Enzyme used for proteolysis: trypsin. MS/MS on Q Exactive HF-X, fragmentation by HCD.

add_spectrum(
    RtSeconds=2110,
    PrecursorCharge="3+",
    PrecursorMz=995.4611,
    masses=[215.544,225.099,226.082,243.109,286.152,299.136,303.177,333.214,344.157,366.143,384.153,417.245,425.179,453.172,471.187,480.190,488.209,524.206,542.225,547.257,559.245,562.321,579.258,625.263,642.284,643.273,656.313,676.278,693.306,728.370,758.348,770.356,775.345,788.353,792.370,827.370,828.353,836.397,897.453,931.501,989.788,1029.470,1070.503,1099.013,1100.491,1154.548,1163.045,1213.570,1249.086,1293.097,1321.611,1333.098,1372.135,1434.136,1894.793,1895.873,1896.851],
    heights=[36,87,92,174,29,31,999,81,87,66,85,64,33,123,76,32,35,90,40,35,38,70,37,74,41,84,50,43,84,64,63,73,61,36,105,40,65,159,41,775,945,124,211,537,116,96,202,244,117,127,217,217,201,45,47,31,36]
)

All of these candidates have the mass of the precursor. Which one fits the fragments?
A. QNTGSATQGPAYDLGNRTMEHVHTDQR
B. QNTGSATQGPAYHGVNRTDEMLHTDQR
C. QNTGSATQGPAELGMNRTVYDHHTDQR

QNTGSATQGPAYHGVNRTDEMLHTDQR, listed as B. Count of matched b and y ions: 12 for A, 16 for B and 12 for C.

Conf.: very high
What each peak is: y2 (303.177); y5 (656.313); y8 (1029.470); y12²⁺ (758.348); y14²⁺ (836.397); y18²⁺ (1070.503); y19²⁺ (1099.013); y20²⁺ (1163.045); y21²⁺ (1213.570); y22²⁺ (1249.086); b2 (243.109); b3 (344.157); b5 (488.209); b6 (559.245); b8 (788.353); b16²⁺ (792.370); y2-NH3 (286.152); b2-H2O (225.099); b2-NH3 (226.082); b4-NH3 (384.153); b5-NH3 (471.187); b6-NH3 (542.225); b7-H2O (642.284); b7-NH3 (643.273); b9-H2O (827.370); b9-NH3 (828.353); b25-NH3²⁺ (1333.098); prec-NH3³⁺ (989.788)